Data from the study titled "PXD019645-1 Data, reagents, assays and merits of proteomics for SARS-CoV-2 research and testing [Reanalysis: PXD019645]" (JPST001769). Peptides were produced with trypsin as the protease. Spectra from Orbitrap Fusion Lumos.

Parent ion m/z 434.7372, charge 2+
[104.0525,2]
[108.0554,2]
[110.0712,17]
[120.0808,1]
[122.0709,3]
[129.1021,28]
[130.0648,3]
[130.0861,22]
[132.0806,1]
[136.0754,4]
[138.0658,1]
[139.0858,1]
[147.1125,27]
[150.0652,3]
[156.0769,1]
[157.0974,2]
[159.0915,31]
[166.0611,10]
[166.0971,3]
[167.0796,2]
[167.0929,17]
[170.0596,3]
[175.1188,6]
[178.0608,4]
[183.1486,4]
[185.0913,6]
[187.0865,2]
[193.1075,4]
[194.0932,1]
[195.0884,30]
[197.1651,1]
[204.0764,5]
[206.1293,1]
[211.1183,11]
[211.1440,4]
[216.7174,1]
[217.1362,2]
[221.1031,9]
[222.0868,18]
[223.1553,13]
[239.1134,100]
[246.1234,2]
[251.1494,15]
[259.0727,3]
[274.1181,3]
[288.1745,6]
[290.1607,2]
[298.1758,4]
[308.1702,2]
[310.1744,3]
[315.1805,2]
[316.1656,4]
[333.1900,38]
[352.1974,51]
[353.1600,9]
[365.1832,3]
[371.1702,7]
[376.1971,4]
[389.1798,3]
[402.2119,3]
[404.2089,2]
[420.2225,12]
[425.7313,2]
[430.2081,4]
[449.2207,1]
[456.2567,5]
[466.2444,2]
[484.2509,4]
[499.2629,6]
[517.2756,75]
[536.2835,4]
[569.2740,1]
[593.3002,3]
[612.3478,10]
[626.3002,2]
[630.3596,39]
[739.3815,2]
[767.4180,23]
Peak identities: 110.07 is imm. H; 129.10 is y1-H2O; 130.09 is y1-NH3; 147.11 is y1; 157.10 is int. PS-CO; 159.09 is imm. W; 167.08 is int. PS-H2O; 183.15 is int. LP-CO; 185.09 is int. PS; 211.12 is a2; 211.14 is int. LP; 221.10 is b2-H2O; 223.16 is int. HL-CO; 239.11 is b2; 246.12 is int. SW-CO; 251.15 is int. HL; 274.12 is int. SW; 298.18 is int. LPS; 315.18 is y2-H2O; 316.17 is y2-NH3; 333.19 is y2; 352.20 is b3; 353.16 is int. PSW-H2O; 371.17 is int. PSW; 402.21 is y3-H2O; 420.22 is y3; 425.73 is precursor-H2O 2+; 484.25 is int. LPSW; 499.26 is y4-H2O; 517.28 is y4; 536.28 is b5; 612.35 is y5-H2O; 630.36 is y5; 767.42 is y6
Peptide call: THLPSWK [99%]
Modifications: none
Elemental formula: C41H61N11O10
Monoisotopic mass: 867.4603 Da
Precursor mass error: -0.5 ppm
Share of listed intensity explained: 77%
Cleavages seen: 6 of 6
Order taken from the database: none